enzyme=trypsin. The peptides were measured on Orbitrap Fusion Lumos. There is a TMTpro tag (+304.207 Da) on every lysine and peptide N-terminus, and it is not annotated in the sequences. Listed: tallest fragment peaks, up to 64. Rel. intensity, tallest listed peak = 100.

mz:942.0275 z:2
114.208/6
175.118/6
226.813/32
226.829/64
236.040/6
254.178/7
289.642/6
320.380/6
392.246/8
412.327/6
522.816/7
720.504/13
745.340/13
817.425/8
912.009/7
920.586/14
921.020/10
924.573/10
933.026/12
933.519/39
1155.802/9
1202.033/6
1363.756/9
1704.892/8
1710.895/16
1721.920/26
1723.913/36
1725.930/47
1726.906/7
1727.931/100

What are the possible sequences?
1. SQGQEEAEKLR (99%)

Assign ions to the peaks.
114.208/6 [none]
175.118/6 [y1]
226.813/32 [none]
226.829/64 [none]
236.040/6 [none]
254.178/7 [none]
289.642/6 [none]
320.380/6 [none]
392.246/8 [b1]
412.327/6 [none]
522.816/7 [none]
720.504/13 [y3]
745.340/13 [none]
817.425/8 [none]
912.009/7 [none]
920.586/14 [y5]
921.020/10 [none]
924.573/10 [none]
933.026/12 [prec-H2O(2+)]
933.519/39 [prec-NH3(2+)]
1155.802/9 [none]
1202.033/6 [none]
1363.756/9 [y9]
1704.892/8 [none]
1710.895/16 [none]
1721.920/26 [none]
1723.913/36 [none]
1725.930/47 [none]
1726.906/7 [none]
1727.931/100 [none]

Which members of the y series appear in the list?
y1, y3, y5 and y9.

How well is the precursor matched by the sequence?
Computed m/z 942.0275, giving 0.0 ppm error.